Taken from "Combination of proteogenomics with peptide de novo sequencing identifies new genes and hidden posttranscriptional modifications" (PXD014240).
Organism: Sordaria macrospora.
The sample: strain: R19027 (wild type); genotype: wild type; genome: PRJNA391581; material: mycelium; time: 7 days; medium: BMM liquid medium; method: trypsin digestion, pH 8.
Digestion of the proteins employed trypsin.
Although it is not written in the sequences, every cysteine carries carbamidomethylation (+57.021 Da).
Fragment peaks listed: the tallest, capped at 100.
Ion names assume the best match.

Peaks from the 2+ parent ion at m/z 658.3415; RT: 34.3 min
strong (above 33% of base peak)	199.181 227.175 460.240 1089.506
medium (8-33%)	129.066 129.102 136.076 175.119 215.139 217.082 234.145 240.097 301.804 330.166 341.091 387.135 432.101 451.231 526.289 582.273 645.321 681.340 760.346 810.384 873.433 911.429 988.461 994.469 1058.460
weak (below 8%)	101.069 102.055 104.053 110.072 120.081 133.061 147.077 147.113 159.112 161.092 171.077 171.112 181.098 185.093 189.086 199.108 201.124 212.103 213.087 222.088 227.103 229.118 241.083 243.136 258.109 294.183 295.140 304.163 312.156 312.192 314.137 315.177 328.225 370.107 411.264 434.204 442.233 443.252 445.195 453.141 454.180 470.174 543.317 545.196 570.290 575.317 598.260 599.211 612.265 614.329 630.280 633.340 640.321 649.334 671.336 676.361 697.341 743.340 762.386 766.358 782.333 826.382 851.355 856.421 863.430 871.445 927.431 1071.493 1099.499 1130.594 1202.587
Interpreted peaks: 147.113 -> y1 +K, 234.145 -> y2 +S, 460.240 -> y4 +PE, 645.321 -> y6 +GQ, 760.346 -> y7 +D, 873.433 -> y8 +L, 988.461 -> y9 +D, 1089.506 -> y10 +T, 1202.587 -> y11 +I, 227.175 -> b2 +LI, 328.225 -> b3 +T, 443.252 -> b4 +D, 129.102 -> y1-H2O, 442.233 -> y4-H2O, 570.290 -> y5-H2O, 1071.493 -> y10-H2O, 199.181 -> a2, 649.334 -> p-H2O++, 189.086 -> int(TD-CO), 199.108 -> int(PE-CO), 201.124 -> int(DL-CO), 215.139 -> int(IT), 217.082 -> int(TD), 227.103 -> int(PE), 229.118 -> int(DL), 312.156 -> int(ITD-H2O), 314.137 -> int(PES), 330.166 -> int(ITD), 445.195 -> int(TDLD), 102.055 -> imm E
Match: LITDLDGQPESK, probability 99%
PTMs: none | Monoisotopic mass: 1314.6667 Da | Error: +1.3 ppm | Share of listed intensity explained: 55% | Backbone bonds with an ion: 9 of 11 | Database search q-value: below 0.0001 | Organism: Sordaria macrospora | Measured neutral mass: 1314.668 Da | Order not fixed by the main ion series: G7-Q8, P9-E10